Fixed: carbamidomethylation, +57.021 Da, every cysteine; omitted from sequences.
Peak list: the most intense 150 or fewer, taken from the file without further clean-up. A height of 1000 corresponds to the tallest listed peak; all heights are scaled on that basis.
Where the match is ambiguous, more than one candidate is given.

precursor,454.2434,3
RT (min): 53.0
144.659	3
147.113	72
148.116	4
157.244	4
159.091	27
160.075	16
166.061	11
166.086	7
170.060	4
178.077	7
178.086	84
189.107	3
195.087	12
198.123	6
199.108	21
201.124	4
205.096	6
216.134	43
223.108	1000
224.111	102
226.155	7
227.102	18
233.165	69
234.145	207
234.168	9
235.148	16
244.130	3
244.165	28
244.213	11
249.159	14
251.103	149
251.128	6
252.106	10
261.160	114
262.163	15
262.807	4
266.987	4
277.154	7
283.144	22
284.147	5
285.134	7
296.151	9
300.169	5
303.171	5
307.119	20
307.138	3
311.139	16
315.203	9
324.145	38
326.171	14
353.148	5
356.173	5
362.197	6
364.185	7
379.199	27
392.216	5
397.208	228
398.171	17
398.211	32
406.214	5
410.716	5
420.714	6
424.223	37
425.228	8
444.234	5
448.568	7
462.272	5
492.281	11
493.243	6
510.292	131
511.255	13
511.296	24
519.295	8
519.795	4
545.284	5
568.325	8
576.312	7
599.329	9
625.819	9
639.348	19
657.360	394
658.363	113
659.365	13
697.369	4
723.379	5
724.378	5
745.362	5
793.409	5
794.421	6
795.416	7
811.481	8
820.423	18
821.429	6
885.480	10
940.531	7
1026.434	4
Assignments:
m/z 147.11: y1 +K
m/z 244.17: y2 +P
m/z 315.20: y3 +A
m/z 462.27: y4 +F
m/z 599.33: y5 +H
m/z 300.17: y5^2
m/z 811.48: y7 +VI
m/z 940.53: y8 +E
m/z 519.30: y9^2 +P
m/z 392.22: y10^3 +H
m/z 324.15: b2 +WH
m/z 226.16: y2-H2O
m/z 510.29: y9-H2O^2
m/z 296.15: a2
m/z 448.57: parent-NH3^3
m/z 159.09: immonium W
m/z 148.12: y1 13C
m/z 519.80: y9^2 13C
Rank 1: WHPEVIHFAPK
Reliability: fairly confident
Molecular formula: C67H93N17O14 | Error: -0.3 ppm | Explained intensity: 11% | Bonds covered: 9 of 10 | Protein: Rho-related protein racC (RACC, Q24816) | Residues whose order the peaks leave open: V5-I6

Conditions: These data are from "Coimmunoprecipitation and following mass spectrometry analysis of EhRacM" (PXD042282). This one is from Entamoeba histolytica HM-1:IMSS. The sample: strain: HM-1:IMSS; material: trophozoites; genotype: HA-EhRacM overexpression; treatment: DSP crosslinking; medium: BIS medium; extract: anti-HA co-immunoprecipitation eluate. Digestion of the proteins employed trypsin. Tandem mass spectra were obtained on Orbitrap Fusion Lumos.